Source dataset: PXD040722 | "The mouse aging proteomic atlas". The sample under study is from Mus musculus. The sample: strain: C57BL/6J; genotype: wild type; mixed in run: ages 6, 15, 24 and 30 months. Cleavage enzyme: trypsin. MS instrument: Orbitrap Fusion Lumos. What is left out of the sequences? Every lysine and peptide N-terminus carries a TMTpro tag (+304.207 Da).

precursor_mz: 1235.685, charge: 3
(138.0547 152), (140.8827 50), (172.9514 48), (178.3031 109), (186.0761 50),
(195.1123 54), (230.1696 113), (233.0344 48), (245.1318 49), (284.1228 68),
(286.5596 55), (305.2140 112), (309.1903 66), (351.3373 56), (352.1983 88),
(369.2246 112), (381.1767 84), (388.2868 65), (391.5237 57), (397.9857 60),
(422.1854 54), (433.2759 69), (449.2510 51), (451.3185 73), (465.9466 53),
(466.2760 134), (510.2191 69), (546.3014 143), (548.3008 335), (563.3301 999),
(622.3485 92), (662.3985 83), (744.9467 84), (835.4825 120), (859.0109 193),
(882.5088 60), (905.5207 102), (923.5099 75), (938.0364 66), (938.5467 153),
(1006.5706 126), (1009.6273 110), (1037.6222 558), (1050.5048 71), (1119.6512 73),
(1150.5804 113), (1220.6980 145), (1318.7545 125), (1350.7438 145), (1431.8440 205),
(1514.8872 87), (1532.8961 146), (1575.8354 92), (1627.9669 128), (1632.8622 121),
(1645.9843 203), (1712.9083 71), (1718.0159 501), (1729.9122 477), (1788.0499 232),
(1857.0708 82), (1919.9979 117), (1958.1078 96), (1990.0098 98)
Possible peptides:
1) GADGKPPSLTLAASTPGPEETLTAATVPPPPR	very high, 99%
Mods: only the fixed ones; Elemental formula: C152[13C]14H272N38[15N]4O52; Bonds covered: 21 of 31; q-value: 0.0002; Protein match: Protein PRRC2A (Prrc2a, Q7TSC1); Residues: 1265-1296; Species: Mus musculus; Measured neutral mass: 3704.033 Da; Order not shown by the fragments: G1-A2, G4-K5, P6-S8, P18-E20, A24-T26, P30-R32
Peaks accounted for:
(138.0547 152) [unassigned], (140.8827 50) [unassigned], (172.9514 48) [unassigned], (178.3031 109) [unassigned], (186.0761 50) [unassigned],
(195.1123 54) [internal PP], (230.1696 113) [unassigned], (233.0344 48) [unassigned], (245.1318 49) [unassigned], (284.1228 68) [internal GPE],
(286.5596 55) [unassigned], (305.2140 112) [tag ion], (309.1903 66) [unassigned], (351.3373 56) [unassigned], (352.1983 88) [y3-NH3],
(369.2246 112) [y3], (381.1767 84) [internal PGPE], (388.2868 65) [unassigned], (391.5237 57) [unassigned], (397.9857 60) [unassigned],
(422.1854 54) [unassigned], (433.2759 69) [b2], (449.2510 51) [y4-NH3], (451.3185 73) [unassigned], (465.9466 53) [unassigned],
(466.2760 134) [y4], (510.2191 69) [internal PGPEE], (546.3014 143) [y5-NH3], (548.3008 335) [b3], (563.3301 999) [y5],
(622.3485 92) [unassigned], (662.3985 83) [y6], (744.9467 84) [unassigned], (835.4825 120) [unassigned], (859.0109 193) [b12++],
(882.5088 60) [unassigned], (905.5207 102) [y9], (923.5099 75) [unassigned], (938.0364 66) [b14++], (938.5467 153) [unassigned],
(1006.5706 126) [y10], (1009.6273 110) [a5], (1037.6222 558) [b5], (1050.5048 71) [unassigned], (1119.6512 73) [y11],
(1150.5804 113) [unassigned], (1220.6980 145) [y12], (1318.7545 125) [b8], (1350.7438 145) [unassigned], (1431.8440 205) [b9],
(1514.8872 87) [b10-H2O], (1532.8961 146) [b10], (1575.8354 92) [y15], (1627.9669 128) [b11-H2O], (1632.8622 121) [y16],
(1645.9843 203) [b11], (1712.9083 71) [unassigned], (1718.0159 501) [unassigned], (1729.9122 477) [y17], (1788.0499 232) [b13],
(1857.0708 82) [b14-H2O], (1919.9979 117) [unassigned], (1958.1078 96) [b15-H2O], (1990.0098 98) [unassigned]